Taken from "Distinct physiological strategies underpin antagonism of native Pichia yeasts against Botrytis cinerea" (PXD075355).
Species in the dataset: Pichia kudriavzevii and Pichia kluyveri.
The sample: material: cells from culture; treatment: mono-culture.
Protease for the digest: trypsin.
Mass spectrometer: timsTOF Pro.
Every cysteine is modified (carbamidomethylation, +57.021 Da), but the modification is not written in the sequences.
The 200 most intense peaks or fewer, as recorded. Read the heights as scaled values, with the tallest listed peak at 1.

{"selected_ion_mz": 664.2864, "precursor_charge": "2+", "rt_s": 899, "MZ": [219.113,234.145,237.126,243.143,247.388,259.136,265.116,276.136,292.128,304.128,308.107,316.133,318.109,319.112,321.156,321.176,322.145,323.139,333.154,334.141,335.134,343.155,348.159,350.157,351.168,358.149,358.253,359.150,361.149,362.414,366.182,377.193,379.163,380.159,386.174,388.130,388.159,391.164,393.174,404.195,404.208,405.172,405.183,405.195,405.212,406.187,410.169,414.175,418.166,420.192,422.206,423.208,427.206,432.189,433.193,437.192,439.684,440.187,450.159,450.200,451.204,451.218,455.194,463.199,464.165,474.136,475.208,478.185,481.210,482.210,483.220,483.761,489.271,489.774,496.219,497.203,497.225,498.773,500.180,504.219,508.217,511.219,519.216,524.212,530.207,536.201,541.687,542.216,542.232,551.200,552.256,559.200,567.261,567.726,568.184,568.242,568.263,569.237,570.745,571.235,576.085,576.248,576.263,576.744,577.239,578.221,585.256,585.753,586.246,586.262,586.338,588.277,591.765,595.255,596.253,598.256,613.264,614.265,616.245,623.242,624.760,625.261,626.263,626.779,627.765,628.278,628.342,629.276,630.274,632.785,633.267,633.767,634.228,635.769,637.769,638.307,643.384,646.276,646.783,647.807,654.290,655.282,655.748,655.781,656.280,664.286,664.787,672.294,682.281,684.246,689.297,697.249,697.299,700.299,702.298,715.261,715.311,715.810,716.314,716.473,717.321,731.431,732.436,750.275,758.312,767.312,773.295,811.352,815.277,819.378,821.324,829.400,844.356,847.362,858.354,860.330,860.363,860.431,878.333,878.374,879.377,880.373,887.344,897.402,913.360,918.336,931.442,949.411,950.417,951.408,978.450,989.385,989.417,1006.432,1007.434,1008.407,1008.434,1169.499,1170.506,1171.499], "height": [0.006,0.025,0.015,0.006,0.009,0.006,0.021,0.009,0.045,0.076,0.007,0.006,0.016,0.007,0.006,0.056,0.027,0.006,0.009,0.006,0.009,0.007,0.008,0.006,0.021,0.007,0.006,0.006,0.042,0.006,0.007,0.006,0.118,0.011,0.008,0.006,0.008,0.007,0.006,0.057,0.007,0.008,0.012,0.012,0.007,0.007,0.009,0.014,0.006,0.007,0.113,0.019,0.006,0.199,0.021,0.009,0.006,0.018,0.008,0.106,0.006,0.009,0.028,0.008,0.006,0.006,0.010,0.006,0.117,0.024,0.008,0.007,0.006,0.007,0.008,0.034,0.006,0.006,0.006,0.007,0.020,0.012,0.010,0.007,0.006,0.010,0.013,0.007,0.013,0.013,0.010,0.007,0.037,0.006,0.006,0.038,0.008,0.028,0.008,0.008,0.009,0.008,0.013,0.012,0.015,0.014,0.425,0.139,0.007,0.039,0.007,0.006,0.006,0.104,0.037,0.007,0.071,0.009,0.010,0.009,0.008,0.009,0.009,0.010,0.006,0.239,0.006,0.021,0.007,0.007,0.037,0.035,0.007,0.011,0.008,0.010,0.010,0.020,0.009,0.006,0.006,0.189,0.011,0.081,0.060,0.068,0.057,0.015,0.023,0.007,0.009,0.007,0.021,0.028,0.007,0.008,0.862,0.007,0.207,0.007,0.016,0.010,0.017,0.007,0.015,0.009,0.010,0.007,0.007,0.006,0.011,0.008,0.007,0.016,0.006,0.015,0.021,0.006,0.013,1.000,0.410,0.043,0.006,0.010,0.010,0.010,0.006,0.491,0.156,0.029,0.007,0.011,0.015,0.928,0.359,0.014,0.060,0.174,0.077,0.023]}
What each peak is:
* 234.15 = y2
* 292.13 = int. YGA
* 304.13 = b3-H2O
* 308.11 = int. FC
* 321.18 = y3
* 322.15 = b3
* 351.17 = a4
* 361.15 = b4-H2O
* 379.16 = b4
* 422.21 = a5
* 423.21 = a5 M+1
* 432.19 = b5-H2O
* 433.19 = b5-H2O M+1
* 450.20 = b5
* 451.20 = b5 M+1
* 455.19 = int. YGAY
* 463.20 = y4-H2O
* 475.21 = y8++
* 481.21 = y4
* 482.21 = y4 M+1
* 576.25 = y10-H2O++
* 576.74 = y10-NH3++
* 585.26 = y10++
* 585.75 = y10++ M+1
* 595.26 = b6-H2O
* 596.25 = b6-H2O M+1
* 613.26 = b6
* 614.27 = b6 M+1
* 626.78 = y11-H2O++
* 628.28 = y5
* 635.77 = y11++
* 655.28 = p-H2O++
* 655.78 = p-H2O++ M+1
* 656.28 = p-H2O++ M+2
* 664.29 = p++
* 664.79 = p++ M+1
* 682.28 = b7-H2O
* 697.30 = y6-H2O
* 700.30 = b7
* 715.31 = y6
* 716.31 = y6 M+1
* 717.32 = y6 M+2
* 847.36 = b8
* 860.36 = y7-H2O
* 878.37 = y7
* 879.38 = y7 M+1
* 880.37 = y7 M+2
* 949.41 = y8
* 950.42 = y8 M+1
* 989.39 = b9-H2O
* 989.42 = y9-NH3
* 1006.43 = y9
* 1007.43 = y9 M+1
* 1008.43 = y9 M+2
* 1169.50 = y10
* 1170.51 = y10 M+1
* 1171.50 = y10 M+2
Candidate: GTYGAYSFCSSK
Conf.: high
Other contenders: -
Mods: only the fixed ones | Theoretical neutral mass: 1326.5551 Da | Matched intensity: 83% | Residues the ladder does not order: S11-K12